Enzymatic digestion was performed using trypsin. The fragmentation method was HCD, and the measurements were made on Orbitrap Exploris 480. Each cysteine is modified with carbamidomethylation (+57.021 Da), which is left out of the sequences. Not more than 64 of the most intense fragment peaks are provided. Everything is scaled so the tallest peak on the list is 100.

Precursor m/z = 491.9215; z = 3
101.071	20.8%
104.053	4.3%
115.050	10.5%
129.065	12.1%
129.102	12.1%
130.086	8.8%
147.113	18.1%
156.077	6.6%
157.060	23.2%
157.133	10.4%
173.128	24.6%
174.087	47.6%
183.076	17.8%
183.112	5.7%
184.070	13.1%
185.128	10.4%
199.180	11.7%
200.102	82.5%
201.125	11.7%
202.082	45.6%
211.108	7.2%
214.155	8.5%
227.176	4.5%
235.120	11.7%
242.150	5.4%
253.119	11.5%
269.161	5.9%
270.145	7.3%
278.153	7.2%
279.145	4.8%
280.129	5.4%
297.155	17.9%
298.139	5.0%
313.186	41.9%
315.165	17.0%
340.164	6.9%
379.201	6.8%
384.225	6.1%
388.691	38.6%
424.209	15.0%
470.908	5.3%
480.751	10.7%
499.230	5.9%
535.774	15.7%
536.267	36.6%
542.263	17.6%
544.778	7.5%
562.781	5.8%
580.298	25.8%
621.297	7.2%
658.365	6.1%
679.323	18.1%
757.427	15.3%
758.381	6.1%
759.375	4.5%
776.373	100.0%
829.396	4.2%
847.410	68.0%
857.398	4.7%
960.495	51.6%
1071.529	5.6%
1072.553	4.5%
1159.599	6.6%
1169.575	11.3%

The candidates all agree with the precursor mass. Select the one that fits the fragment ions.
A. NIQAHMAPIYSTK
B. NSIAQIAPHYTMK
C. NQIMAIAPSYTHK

Option B, NSIAQIAPHYTMK. b and y ions matched: 1 for A, 17 for B and 1 for C.

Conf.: firm, 99%
Fragment matches: 101.07: imm. Q | 104.05: imm. M | 129.10: y1-H2O | 130.09: y1-NH3 | 147.11: y1 | 157.13: int(IA-CO) | 173.13: int(SI-CO) | 174.09: a2 | 183.11: int(SI-H2O) | 184.07: b2-H2O | 185.13: int(IA) | 200.10: int(AQ) | 201.13: int(SI) | 202.08: b2 | 214.16: int(QI-CO) | 235.12: int(PH) | 242.15: int(QI) | 278.15: y2 | 297.16: b3-H2O | 298.14: b3-NH3 | 313.19: int(IAQ) | 315.17: b3 | 340.16: y5^2 | 379.20: y3 | 384.23: int(AQIA) | 388.69: y6^2 | 424.21: y7^2 | 480.75: y8^2 | 499.23: int(PHYT) | 535.77: y9-H2O^2 | 536.27: y9-NH3^2 | 542.26: y4 | 544.78: y9^2 | 580.30: y10^2 | 679.32: y5 | 776.37: y6 | 829.40: y7-H2O | 847.41: y7 | 960.50: y8 | 1071.53: y9-NH3 | 1159.60: y10